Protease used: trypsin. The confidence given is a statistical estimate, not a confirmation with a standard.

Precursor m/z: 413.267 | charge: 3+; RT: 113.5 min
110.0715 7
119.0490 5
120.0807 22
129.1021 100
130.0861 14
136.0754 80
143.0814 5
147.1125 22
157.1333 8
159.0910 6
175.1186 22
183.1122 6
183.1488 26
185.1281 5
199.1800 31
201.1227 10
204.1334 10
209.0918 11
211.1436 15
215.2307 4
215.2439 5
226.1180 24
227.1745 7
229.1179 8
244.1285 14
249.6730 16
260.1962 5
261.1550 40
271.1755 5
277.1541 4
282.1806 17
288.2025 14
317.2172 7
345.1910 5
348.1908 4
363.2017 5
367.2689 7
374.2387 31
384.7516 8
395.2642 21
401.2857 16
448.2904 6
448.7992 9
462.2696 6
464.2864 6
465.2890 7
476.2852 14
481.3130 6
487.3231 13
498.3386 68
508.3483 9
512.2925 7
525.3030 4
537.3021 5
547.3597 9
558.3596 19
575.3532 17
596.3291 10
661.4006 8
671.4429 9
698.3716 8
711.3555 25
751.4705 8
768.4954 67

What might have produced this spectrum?
ILDKPLALIGGK
Confidence in the match: 99%
Competing matches: none found

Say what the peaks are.
129.1021 (y_1-H2O), 130.0861 (y_1-NH3), 147.1125 (y_1), 199.1800 (a_2), 204.1334 (y_2), 227.1745 (b_2), 244.1285 (y_3-NH3), 261.1550 (y_3), 282.1806 (int(PLA)), 374.2387 (y_4), 384.7516 (y_8++), 395.2642 (int(PLAL)), 448.7992 (y_9++), 487.3231 (y_5), 508.3483 (int(PLALI)), 558.3596 (y_6), 671.4429 (y_7), 751.4705 (b_7), 768.4954 (y_8)

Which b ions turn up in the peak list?
b2 and b7.

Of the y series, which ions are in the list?
y1, y2, y3, y4, y5, y6, y7, y8 and y9.

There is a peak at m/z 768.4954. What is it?
The ion y_8 gives the peak at m/z 768.4954; it corresponds to the last 8 residues (PLALIGGK), charge 1+.